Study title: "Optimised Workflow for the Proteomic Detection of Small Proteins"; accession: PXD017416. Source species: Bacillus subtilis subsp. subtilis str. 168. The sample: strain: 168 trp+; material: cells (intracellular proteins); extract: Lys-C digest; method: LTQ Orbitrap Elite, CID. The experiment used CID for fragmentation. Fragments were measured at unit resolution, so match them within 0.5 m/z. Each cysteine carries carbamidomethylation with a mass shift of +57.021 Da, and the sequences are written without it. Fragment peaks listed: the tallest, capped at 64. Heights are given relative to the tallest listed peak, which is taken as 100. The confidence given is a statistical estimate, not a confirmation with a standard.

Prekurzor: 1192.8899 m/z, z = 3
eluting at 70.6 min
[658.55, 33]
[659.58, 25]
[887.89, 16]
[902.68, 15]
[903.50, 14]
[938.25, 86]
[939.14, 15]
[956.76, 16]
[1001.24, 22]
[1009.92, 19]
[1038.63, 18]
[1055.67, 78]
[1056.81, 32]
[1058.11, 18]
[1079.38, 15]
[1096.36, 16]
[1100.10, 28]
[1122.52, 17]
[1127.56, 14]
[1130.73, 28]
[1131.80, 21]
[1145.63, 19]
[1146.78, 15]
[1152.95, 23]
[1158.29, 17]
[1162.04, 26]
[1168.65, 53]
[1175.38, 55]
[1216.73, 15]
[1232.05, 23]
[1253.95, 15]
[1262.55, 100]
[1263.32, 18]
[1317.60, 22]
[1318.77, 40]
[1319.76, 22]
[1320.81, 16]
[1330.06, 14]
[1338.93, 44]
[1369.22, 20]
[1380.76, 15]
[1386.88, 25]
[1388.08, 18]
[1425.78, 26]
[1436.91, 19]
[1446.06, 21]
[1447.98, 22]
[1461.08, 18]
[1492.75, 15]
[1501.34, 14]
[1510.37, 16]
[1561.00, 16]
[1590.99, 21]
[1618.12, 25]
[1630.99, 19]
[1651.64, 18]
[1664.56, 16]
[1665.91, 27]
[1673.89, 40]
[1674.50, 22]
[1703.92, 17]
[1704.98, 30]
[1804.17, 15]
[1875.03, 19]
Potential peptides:
1. MSDLLQ(deam)DVNQQLDQTANTLESTDQDIAN(deam)QIRG - very weak
2. MSDLLQDVN(deam)QQLDQTANTLESTDQDIAN(deam)QIRG - very weak
3. MSDLLQ(deam)DVNQQLDQTANTLESTDQDIANQ(deam)IRG - very weak
4. MSDLLQDVNQ(deam)QLDQTANTLESTDQDIAN(deam)QIRG - very weak
The fragments leave the site open.
Neutral mass: 3575.648 Da
Fragment annotation, assuming the first: 1318.77 y12; 1130.73 y10; 1386.88 b12; 659.58 y6; 1152.95 y21^2; 1319.76 y12+i; 1447.98 y13; 1131.80 y10+i; 1145.63 b10; 1038.63 y19^2; 1561.00 y14; 1096.36 y20^2; 1664.56 b30-H2O^2; 1216.73 y22^2; 1146.78 b10+i